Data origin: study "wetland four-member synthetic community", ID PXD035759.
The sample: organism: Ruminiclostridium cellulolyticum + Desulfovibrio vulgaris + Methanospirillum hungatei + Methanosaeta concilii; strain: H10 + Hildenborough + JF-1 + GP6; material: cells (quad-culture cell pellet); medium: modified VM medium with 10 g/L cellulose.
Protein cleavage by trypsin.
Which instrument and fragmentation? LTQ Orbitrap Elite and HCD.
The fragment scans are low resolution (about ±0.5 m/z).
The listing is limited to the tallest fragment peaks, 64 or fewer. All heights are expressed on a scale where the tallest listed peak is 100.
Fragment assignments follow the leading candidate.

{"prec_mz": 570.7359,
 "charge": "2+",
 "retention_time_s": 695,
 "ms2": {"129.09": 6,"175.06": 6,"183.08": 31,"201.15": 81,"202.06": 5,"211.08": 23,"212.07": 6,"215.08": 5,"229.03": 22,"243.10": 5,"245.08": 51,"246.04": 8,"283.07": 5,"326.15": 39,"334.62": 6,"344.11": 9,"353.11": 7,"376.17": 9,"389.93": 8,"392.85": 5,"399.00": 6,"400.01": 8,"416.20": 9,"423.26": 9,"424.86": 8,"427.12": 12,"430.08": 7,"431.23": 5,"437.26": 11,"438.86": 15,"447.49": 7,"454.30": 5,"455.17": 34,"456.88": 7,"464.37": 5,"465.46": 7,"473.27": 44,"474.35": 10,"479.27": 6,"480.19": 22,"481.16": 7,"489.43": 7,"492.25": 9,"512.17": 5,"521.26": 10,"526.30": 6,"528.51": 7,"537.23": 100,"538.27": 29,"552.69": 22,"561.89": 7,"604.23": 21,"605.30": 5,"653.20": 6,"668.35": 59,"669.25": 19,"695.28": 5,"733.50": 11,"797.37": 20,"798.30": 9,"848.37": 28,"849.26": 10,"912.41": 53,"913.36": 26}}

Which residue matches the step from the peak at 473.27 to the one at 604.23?
The gap comes to 130.96. The residue that fits is methionine (M), residue mass 131.04.

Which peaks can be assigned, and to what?
537.23 → y5
201.15 → a2
668.35 → y6
912.41 → y8
473.27 → b4
326.15 → b3-18
455.17 → b4-18
538.27 → y5 13C
913.36 → y8 13C
211.08 → b2-18
480.19 → y4
229.03 → b2
604.23 → b5
797.37 → y7
669.25 → y6 13C
474.35 → b4 13C
423.26 → y3
798.30 → y7 13C
344.11 → b3
561.89 → p-18^2
456.88 → y8^2
481.16 → y4 13C
175.06 → y1
334.62 → y6^2
605.30 → b5 13C

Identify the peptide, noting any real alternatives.
EVDEMGGTM[+15.9949]R (99%)

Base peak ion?
m/z 537.23 is labelled y5, which refers to the last 5 residues (GGTMR), charge 1+.

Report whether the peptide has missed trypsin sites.
No, none.

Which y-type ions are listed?
y1, y3, y4, y5, y6, y7 and y8.